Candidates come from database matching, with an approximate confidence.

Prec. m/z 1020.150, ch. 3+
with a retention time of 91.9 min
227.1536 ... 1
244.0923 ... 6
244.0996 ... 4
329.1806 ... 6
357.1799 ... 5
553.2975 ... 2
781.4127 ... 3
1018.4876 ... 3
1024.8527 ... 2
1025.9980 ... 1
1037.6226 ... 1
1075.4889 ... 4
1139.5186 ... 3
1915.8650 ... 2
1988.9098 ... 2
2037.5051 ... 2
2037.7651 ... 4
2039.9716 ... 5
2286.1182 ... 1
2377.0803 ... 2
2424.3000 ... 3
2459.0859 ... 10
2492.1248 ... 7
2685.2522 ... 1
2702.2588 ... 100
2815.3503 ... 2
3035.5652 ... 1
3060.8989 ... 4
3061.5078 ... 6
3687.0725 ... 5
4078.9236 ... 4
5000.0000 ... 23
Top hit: DAGIPLDVQYADIDYMDAEKDFTIDPK - 0.90
Formula: C136H204N30O48S
Annotation:
y16: 1915.8650
y18(2+) +YA: 1075.4889
y19(2+) +Q: 1139.5186
y20 +V: 2377.0803
y21 +D: 2492.1248
y23 +PL: 2702.2588
y24 +I: 2815.3503
b3 +DAG: 244.0923
b4 +I: 357.1799
b8: 781.4127
y23-NH3: 2685.2522
a4: 329.1806
int(PLDVQ): 553.2975

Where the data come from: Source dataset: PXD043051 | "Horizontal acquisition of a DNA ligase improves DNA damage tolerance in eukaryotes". The sample under study is from Adineta vaga. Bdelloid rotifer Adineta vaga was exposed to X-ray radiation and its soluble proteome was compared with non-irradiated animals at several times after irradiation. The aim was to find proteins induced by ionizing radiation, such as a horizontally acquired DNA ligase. Conditions of this sample: material: whole animal soluble protein extract. Digestion of the proteins employed trypsin. The mass spectrometer was timsTOF Pro.